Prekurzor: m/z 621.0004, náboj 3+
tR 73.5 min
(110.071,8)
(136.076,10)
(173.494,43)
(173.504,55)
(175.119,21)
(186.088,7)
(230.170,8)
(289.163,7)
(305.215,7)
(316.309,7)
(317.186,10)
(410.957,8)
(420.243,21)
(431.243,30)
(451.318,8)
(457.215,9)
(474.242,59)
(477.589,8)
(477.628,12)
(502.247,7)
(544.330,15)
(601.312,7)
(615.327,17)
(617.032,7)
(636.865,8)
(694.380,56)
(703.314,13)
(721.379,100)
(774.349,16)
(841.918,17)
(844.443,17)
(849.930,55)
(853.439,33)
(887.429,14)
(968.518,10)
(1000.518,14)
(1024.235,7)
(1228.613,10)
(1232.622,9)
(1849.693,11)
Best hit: [+304.2071]-N[+0.9840]GRVEIIANDQGNR, probability 0.99
Precursor error: +1.0 ppm
Matched intensity: 56%
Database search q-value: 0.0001
Organism: Mus musculus
Order not fixed by the main ion series: G2-R3, V4-E5, Q11-G12
Ion assignments:
y1	175.119
y2	289.163
y4	474.242
y6	703.314
y7	774.349
y8	887.429
y9	1000.518
y13^2	721.379
b1	420.243
b3^2	317.186
b5^2	431.243
b7^2	544.330
b9^2	636.865
b10^2	694.380
y4-17	457.215
b5-17	844.443
precursor-17^3	615.327
internal AN	186.088
tag ion	305.215

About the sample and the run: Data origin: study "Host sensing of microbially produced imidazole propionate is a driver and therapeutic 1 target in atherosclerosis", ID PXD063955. This sample is of Mus musculus origin. Digest: trypsin. Note that the data were acquired on Orbitrap Fusion with HCD fragmentation.